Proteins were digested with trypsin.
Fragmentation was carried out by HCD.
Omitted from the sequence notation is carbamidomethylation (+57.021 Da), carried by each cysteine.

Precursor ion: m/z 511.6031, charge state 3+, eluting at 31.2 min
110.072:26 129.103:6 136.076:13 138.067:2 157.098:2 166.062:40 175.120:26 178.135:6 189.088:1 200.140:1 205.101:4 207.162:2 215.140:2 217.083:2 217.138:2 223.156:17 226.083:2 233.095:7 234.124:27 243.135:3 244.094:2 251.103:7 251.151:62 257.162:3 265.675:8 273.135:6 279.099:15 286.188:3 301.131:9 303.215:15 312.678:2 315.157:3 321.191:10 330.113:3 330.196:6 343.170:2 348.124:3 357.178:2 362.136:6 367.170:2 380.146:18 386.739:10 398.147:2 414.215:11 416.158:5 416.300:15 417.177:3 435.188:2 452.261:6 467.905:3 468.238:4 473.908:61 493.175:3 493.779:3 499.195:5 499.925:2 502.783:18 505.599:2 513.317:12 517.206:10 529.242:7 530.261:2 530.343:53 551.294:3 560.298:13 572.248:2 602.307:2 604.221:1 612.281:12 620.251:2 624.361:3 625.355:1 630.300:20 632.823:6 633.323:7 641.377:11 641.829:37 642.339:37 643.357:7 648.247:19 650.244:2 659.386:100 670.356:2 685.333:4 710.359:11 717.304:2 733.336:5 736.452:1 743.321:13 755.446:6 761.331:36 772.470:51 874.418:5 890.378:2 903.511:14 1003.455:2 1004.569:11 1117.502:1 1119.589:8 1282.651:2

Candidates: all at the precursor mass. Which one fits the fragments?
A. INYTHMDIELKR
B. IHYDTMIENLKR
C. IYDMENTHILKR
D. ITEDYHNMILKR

Answer: B

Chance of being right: 99%
Labelled peaks:
* 659.386 = y5
* 251.151 = b2
* 473.908 = y11+++
* 530.343 = y4
* 772.470 = y6
* 641.829 = y10++
* 761.331 = b6
* 175.120 = y1
* 110.072 = H immonium
* 380.146 = int YDT
* 502.783 = y8++
* 223.156 = a2
* 279.099 = int YD
* 416.300 = y3
* 303.215 = y2
* 903.511 = y7
* 560.298 = y9++
* 136.076 = Y immonium
* 743.321 = b6-H2O
* 612.281 = b5-H2O
* 513.317 = y4-NH3
* 641.377 = y5-H2O
* 414.215 = b3
* 1004.569 = y8
* 710.359 = y11++
* 386.739 = y6++
* 517.206 = int HYDT
* 321.191 = y5-H2O++
* 301.131 = int HY
* 1119.589 = y9
* 265.675 = y4++
* 251.103 = int YD-CO
* 233.095 = int TM
* 529.242 = b4
* 633.323 = y10-H2O++ iso1
* 330.196 = y5++
* 362.136 = int YDT-H2O
* 755.446 = y6-NH3
* 632.823 = y10-H2O++
* 452.261 = y7++
* 273.135 = int HY-CO
* 874.418 = b7
* 733.336 = a6
* 416.158 = int HYD
* 205.101 = int TM-CO
* 493.779 = y8-H2O++
* 330.113 = int DTM-H2O
* 286.188 = y2-NH3
* 551.294 = y9-H2O++
* 257.162 = y4-NH3++
* 243.135 = int IE
* 348.124 = int DTM
* 217.083 = int DT
* 357.178 = int IEN
* 244.094 = int EN
* 505.599 = precursor-H2O+++
* 215.140 = int IE-CO
* 1003.455 = b8
* 1282.651 = y10
* 226.083 = int EN-H2O
* 189.088 = int DT-CO
* 200.140 = y3-NH3++
* 1117.502 = b9